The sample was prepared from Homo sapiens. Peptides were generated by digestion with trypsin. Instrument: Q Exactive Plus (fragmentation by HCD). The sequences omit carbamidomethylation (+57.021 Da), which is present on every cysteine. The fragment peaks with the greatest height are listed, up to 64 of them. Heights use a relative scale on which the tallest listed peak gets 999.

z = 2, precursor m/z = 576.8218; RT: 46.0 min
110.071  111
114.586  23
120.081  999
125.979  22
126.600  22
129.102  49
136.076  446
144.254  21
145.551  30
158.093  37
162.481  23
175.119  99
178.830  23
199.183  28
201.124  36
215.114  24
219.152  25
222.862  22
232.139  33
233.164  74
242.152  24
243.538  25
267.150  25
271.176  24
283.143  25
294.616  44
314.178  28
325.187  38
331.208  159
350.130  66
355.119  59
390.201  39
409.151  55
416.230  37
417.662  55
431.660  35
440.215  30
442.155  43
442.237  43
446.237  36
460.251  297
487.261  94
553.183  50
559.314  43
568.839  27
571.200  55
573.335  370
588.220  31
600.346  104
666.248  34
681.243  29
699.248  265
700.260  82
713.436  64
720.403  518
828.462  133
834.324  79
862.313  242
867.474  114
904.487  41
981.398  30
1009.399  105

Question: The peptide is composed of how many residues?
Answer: 11 residues in total.

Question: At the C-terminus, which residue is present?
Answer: Arginine (R)

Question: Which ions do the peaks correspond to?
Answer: 158.093 y1-NH3, 175.119 y1, 325.187 b3, 416.230 y4, 440.215 b4, 487.261 y5, 600.346 y6, 713.436 y7, 720.403 b7-NH3, 828.462 y8

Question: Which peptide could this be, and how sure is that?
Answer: NPLDLIAPGSR
Confidence in the match: confident

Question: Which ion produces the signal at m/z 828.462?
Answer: m/z 828.462 is y8: the last 8 residues (DLIAPGSR), charge 1+.

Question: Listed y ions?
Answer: y1, y4, y5, y6, y7 and y8.